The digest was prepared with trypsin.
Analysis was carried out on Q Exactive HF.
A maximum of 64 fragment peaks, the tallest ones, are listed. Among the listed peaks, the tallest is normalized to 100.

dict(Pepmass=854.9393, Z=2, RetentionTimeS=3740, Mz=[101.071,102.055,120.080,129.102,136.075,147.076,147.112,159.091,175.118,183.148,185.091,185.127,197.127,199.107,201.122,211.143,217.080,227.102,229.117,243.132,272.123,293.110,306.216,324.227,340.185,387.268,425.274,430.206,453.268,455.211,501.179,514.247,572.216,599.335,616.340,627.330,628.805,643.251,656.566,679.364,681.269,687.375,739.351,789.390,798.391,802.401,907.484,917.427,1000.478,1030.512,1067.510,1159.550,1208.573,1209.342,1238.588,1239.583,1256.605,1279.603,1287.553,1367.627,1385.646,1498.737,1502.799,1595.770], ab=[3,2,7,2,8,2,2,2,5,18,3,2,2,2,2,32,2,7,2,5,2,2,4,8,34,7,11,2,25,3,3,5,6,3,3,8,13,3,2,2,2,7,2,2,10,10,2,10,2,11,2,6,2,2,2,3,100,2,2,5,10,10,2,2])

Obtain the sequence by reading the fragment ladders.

The precursor's neutral mass is 1707.864 Da, given m/z 854.9393 and charge 2+.

Here is the y series, read from the C-terminus and starting from water plus a proton (19.018):
y1 175.118: +156.100 = R
y3 387.268: +212.150 = possibly L/I + V (order not shown)
y5 616.340: +229.072 = possibly D + N (order not shown)
y6 687.375: +71.035 = A
y7 802.401: +115.026 = D
y8 917.427: +115.026 = D
y9 1030.512: +113.085 = L/I
y10 1159.550: +129.038 = E
y11 1256.605: +97.055 = P
y12 1385.646: +129.041 = E
y13 1498.737: +113.091 = L/I
y14 1595.770: +97.033 = P
Difference between MH+ and the last y ion: 113.10 = L/I

For the b series, read from the N-terminus and start from a proton (1.007):
b2 211.143: +210.136 = possibly L/I + P (order not shown)
b3 324.227: +113.084 = L/I
b4 453.268: +129.041 = E
b6 679.364: +226.096 = possibly E + P (order not shown)

Reading, N- to C-terminus: LPLEPELDDA[229.072][212.150]R (unresolved stretches are given as masses). Mass does not tell L from I, so L stands for either.

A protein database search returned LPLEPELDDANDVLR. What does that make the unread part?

ND weighs 229.070, for the gap of 229.072.
VL weighs 212.152, for the gap of 212.150.
The peptide's calculated mass is 1707.868 Da.

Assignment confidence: almost certain
Annotation: 102.06: imm(E), 175.12: y1, 183.15: a2, 199.11: internal EP-CO, 201.12: internal LD-CO, 211.14: b2, 227.10: internal EP, 229.12: internal LD, 243.13: internal LE, 306.22: b3-H2O, 324.23: b3, 340.19: internal PLE, 387.27: y3, 425.27: a4, 453.27: b4, 455.21: internal PELD, 616.34: y5, 628.81: y11++, 679.36: b6, 687.38: y6, 789.39: y14-H2O++, 798.39: y14++, 802.40: y7, 917.43: y8, 1030.51: y9, 1159.55: y10, 1238.59: y11-H2O, 1239.58: y11-NH3, 1256.61: y11, 1367.63: y12-H2O, 1385.65: y12, 1498.74: y13, 1595.77: y14